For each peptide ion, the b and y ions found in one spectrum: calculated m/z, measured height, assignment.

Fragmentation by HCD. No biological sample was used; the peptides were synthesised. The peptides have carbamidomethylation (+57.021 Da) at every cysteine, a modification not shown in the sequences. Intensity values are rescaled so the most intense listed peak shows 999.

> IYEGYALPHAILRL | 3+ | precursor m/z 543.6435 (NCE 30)
132.10 (rel. 659) [y1];
277.15 (rel. 250) [b2];
361.74 (rel. 60) [y6++];
410.26 (rel. 330) [y7++];
466.81 (rel. 60) [y8++];
502.32 (rel. 70) [y9++];
514.37 (rel. 50) [y4];
583.86 (rel. 50) [y10++];
585.41 (rel. 100) [y5];
612.37 (rel. 310) [y11++];
671.36 (rel. 60) [b12++];
676.89 (rel. 380) [y12++];
749.41 (rel. 50) [b13++];
758.42 (rel. 270) [y13++];
819.52 (rel. 999) [y7];
932.60 (rel. 90) [y8];
1003.64 (rel. 70) [y9]

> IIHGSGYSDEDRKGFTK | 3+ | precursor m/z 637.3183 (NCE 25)
147.11 (rel. 32) [y1];
227.18 (rel. 129) [b2];
364.23 (rel. 354) [b3];
368.73 (rel. 64) [y6++];
421.26 (rel. 32) [b4];
426.24 (rel. 64) [y7++];
490.76 (rel. 129) [y8++];
701.83 (rel. 64) [y12++];
745.35 (rel. 129) [y13++];
773.86 (rel. 999) [y14++];
842.39 (rel. 999) [y15++];
882.42 (rel. 32) [b16++]

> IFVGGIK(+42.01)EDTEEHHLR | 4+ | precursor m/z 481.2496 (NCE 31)
175.12 (rel. 320) [y1];
213.13 (rel. 30) [y3++];
261.16 (rel. 470) [b2];
281.66 (rel. 180) [y4++];
288.20 (rel. 330) [y2];
346.19 (rel. 110) [y5++];
360.23 (rel. 70) [b3];
379.23 (rel. 10) [b7++];
410.71 (rel. 90) [y6++];
417.25 (rel. 50) [b4];
425.26 (rel. 599) [y3];
445.88 (rel. 300) [y10+++];
461.23 (rel. 500) [y7++];
474.27 (rel. 320) [b5];
483.58 (rel. 60) [y11+++];
502.58 (rel. 20) [y12+++];
518.74 (rel. 739) [y8++];
562.32 (rel. 549) [y4];
583.27 (rel. 989) [y9++];
587.36 (rel. 140) [b6];
668.32 (rel. 999) [y10++];
691.36 (rel. 320) [y5];
724.86 (rel. 50) [y11++];
753.37 (rel. 130) [y12++];
781.88 (rel. 649) [y13++];
820.41 (rel. 220) [y6];
831.42 (rel. 20) [y14++];
921.45 (rel. 190) [y7];
1036.48 (rel. 270) [y8];
1165.52 (rel. 200) [y9];
1335.63 (rel. 50) [y10]

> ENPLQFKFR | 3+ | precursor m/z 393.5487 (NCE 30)
175.12 (rel. 180) [y1];
225.64 (rel. 20) [y3++];
244.09 (rel. 80) [b2];
299.18 (rel. 90) [y4++];
322.19 (rel. 410) [y2];
363.21 (rel. 140) [y5++];
419.75 (rel. 549) [y6++];
450.28 (rel. 210) [y3];
468.28 (rel. 999) [y7++];
525.30 (rel. 30) [y8++];
597.35 (rel. 669) [y4];
725.41 (rel. 999) [y5];
838.49 (rel. 390) [y6]

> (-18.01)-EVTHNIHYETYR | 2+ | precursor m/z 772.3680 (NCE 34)
175.12 (rel. 240) [y1];
338.18 (rel. 80) [y2];
434.70 (rel. 30) [y6++];
439.23 (rel. 200) [y3];
449.21 (rel. 330) [b4];
548.26 (rel. 20) [y8++];
563.26 (rel. 779) [b5];
568.27 (rel. 210) [y4];
616.79 (rel. 250) [y9++];
667.32 (rel. 60) [y10++];
676.34 (rel. 350) [b6];
731.34 (rel. 519) [y5];
813.40 (rel. 150) [b7];
868.39 (rel. 999) [y6];
976.46 (rel. 60) [b8];
981.48 (rel. 470) [y7];
1095.52 (rel. 659) [y8];
1105.51 (rel. 70) [b9];
1232.58 (rel. 70) [y9]

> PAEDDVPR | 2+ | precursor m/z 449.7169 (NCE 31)
169.10 (rel. 340) [b2];
175.12 (rel. 70) [y1];
272.17 (rel. 180) [y2];
298.14 (rel. 70) [b3];
371.24 (rel. 370) [y3];
413.17 (rel. 50) [b4];
486.27 (rel. 230) [y4];
528.19 (rel. 60) [b5];
601.29 (rel. 250) [y5];
730.34 (rel. 659) [y6];
801.37 (rel. 999) [y7]

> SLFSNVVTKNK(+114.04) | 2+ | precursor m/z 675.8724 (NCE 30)
201.12 (rel. 460) [b2];
261.16 (rel. 250) [y1];
348.19 (rel. 190) [b3];
375.20 (rel. 300) [y2];
435.22 (rel. 60) [b4];
458.76 (rel. 10) [y7++];
502.28 (rel. 50) [y8++];
503.29 (rel. 290) [y3];
549.27 (rel. 60) [b5];
575.81 (rel. 110) [y9++];
604.34 (rel. 669) [y4];
648.34 (rel. 200) [b6];
703.41 (rel. 999) [y5];
747.40 (rel. 30) [b7];
802.48 (rel. 270) [y6];
848.45 (rel. 10) [b8];
916.52 (rel. 220) [y7];
1003.55 (rel. 390) [y8];
1090.59 (rel. 40) [b10];
1150.62 (rel. 160) [y9]

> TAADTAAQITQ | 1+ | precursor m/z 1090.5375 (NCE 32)
147.08 (rel. 255) [y1];
173.09 (rel. 400) [b2];
244.13 (rel. 311) [b3];
248.12 (rel. 655) [y2];
359.16 (rel. 999) [b4];
361.21 (rel. 100) [y3];
460.20 (rel. 422) [b5];
489.27 (rel. 100) [y4];
531.24 (rel. 833) [b6];
560.30 (rel. 33) [y5];
602.28 (rel. 744) [b7];
730.34 (rel. 433) [b8];
843.42 (rel. 155) [b9];
944.47 (rel. 22) [b10]

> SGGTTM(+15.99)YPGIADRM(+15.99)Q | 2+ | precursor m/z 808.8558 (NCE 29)
147.08 (rel. 60) [y1];
202.08 (rel. 30) [b3];
294.11 (rel. 20) [y2];
303.13 (rel. 40) [b4];
404.18 (rel. 30) [b5];
450.21 (rel. 70) [y3];
452.22 (rel. 50) [y8++];
533.75 (rel. 30) [y9++];
551.21 (rel. 70) [b6];
565.24 (rel. 90) [y4];
636.28 (rel. 240) [y5];
657.79 (rel. 20) [y11++];
714.28 (rel. 90) [b7];
736.83 (rel. 10) [y13++];
749.36 (rel. 30) [y6];
806.38 (rel. 80) [y7];
903.44 (rel. 999) [y8];
981.43 (rel. 20) [b10];
1066.50 (rel. 220) [y9];
1213.53 (rel. 70) [y10];
1314.58 (rel. 30) [y11]

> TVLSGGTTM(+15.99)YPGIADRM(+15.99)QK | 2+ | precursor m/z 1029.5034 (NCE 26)
201.12 (rel. 300) [b2];
314.21 (rel. 100) [b3];
401.24 (rel. 60) [b4];
422.21 (rel. 30) [y3];
458.26 (rel. 20) [b5];
515.28 (rel. 40) [b6];
578.31 (rel. 360) [y4];
616.33 (rel. 40) [b7];
693.33 (rel. 120) [y5];
717.38 (rel. 60) [b8];
721.84 (rel. 50) [y12++];
764.37 (rel. 280) [y6];
772.37 (rel. 90) [y13++];
800.88 (rel. 180) [y14++];
829.39 (rel. 340) [y15++];
864.41 (rel. 120) [b9];
872.90 (rel. 669) [y16++];
929.45 (rel. 869) [y17++];
934.48 (rel. 110) [y8];
978.98 (rel. 20) [y18++];
1027.48 (rel. 180) [b10];
1031.53 (rel. 999) [y9];
1194.59 (rel. 270) [y10];
1294.63 (rel. 50) [b13];
1341.63 (rel. 90) [y11];
1442.68 (rel. 90) [y12];
1480.70 (rel. 70) [b15];
1543.72 (rel. 40) [y13];
1600.75 (rel. 30) [y14];
1657.77 (rel. 70) [y15];
1744.80 (rel. 70) [y16]

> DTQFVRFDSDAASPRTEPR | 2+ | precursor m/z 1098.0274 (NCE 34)
175.12 (rel. 100) [y1];
217.08 (rel. 30) [b2];
272.17 (rel. 999) [y2];
345.14 (rel. 140) [b3];
401.21 (rel. 60) [y3];
492.21 (rel. 170) [b4];
492.76 (rel. 100) [y9++];
502.26 (rel. 90) [y4];
591.28 (rel. 60) [b5];
593.79 (rel. 100) [y11++];
658.36 (rel. 20) [y5];
747.38 (rel. 120) [b6];
755.42 (rel. 100) [y6];
842.45 (rel. 50) [y7];
847.40 (rel. 60) [b15++];
852.43 (rel. 40) [y15++];
894.45 (rel. 160) [b7];
897.92 (rel. 50) [b16++];
913.48 (rel. 50) [y8];
962.45 (rel. 589) [b17++];
984.52 (rel. 699) [y9];
1009.47 (rel. 889) [b8];
1010.97 (rel. 509) [b18++];
1040.51 (rel. 819) [y18++];
1096.51 (rel. 200) [b9];
1186.58 (rel. 350) [y11];
1211.53 (rel. 849) [b10];
1282.57 (rel. 40) [b11];
1353.61 (rel. 70) [b12];
1440.64 (rel. 100) [b13];
1448.68 (rel. 30) [y13]

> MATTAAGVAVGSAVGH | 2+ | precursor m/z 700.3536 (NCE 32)
156.08 (rel. 599) [y1];
203.08 (rel. 360) [b2];
213.10 (rel. 589) [y2];
304.13 (rel. 200) [b3];
312.17 (rel. 370) [y3];
383.20 (rel. 260) [y4];
405.18 (rel. 140) [b4];
470.24 (rel. 260) [y5];
476.22 (rel. 120) [b5];
527.26 (rel. 819) [y6];
626.33 (rel. 619) [y7];
697.36 (rel. 989) [y8];
796.43 (rel. 160) [y9];
853.45 (rel. 999) [y10];
924.49 (rel. 839) [y11];
995.53 (rel. 440) [y12];
1096.57 (rel. 200) [y13]